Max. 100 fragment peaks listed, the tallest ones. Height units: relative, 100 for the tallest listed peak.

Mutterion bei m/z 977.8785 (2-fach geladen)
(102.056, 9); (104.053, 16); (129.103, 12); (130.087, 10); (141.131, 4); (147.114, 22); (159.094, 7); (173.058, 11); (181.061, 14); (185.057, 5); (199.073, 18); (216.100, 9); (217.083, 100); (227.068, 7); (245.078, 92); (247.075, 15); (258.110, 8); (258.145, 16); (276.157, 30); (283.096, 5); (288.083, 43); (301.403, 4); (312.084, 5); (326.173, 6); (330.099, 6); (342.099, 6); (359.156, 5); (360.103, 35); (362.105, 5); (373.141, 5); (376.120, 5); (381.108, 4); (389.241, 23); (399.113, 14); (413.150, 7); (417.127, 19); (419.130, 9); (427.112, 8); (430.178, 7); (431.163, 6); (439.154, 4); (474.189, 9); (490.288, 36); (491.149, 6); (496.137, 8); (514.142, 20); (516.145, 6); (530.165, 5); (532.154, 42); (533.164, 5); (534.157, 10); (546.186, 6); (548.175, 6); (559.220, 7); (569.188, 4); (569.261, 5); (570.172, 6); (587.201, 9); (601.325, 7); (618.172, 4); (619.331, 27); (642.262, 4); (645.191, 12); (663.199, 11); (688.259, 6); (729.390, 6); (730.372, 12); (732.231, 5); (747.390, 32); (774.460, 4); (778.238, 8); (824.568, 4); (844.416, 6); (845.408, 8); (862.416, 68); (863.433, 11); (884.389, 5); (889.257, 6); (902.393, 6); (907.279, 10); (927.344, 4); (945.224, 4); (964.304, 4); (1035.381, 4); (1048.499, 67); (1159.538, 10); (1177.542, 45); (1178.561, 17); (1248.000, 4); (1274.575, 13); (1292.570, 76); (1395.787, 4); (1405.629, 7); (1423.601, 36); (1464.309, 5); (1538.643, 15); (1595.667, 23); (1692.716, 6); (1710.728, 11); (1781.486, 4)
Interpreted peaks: 147.114 = y1 | 276.157 = y2 | 389.241 = y3 | 490.288 = y4 | 619.331 = y5 | 747.390 = y6 | 862.416 = y7 | 1048.499 = y8 | 1177.542 = y9 | 1292.570 = y10 | 1423.601 = y11 | 1538.643 = y12 | 1595.667 = y13 | 245.078 = b2 | 360.103 = b3 | 417.127 = b4 | 532.154 = b5 | 663.199 = b6 | 129.103 = y1-H2O | 130.087 = y1-NH3 | 258.145 = y2-H2O | 601.325 = y5-H2O | 729.390 = y6-H2O | 730.372 = y6-NH3 | 844.416 = y7-H2O | 1159.538 = y9-H2O | 227.068 = b2-H2O | 342.099 = b3-H2O | 399.113 = b4-H2O | 514.142 = b5-H2O | 645.191 = b6-H2O | 889.257 = b8-H2O | 217.083 = a2 | 173.058 = internal-DG | 247.075 = internal-DM | 258.110 = internal-QE | 288.083 = internal-DGD | 359.156 = internal-QET | 362.105 = internal-DMD | 376.120 = internal-MDE | 491.149 = internal-DMDE | 546.186 = internal-DEWD | 559.220 = internal-EWDQ | 102.056 = imm(E) | 104.053 = imm(M) | 159.094 = imm(W)
Best hit: DEDGDMDEWDQETLEK, 99%
Elemental formula: C79H115N19O37S
Calculated mass: 1953.7422 Da
Matched intensity: 75%
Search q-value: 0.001
Residues the ladder does not order: D1-E2

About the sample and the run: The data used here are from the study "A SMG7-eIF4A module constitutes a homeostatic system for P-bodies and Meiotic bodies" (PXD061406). Sample: Arabidopsis thaliana. Enzymatic digestion was performed using trypsin. The peptide ions were fragmented by HCD; the mass spectrometer was LTQ Orbitrap Elite.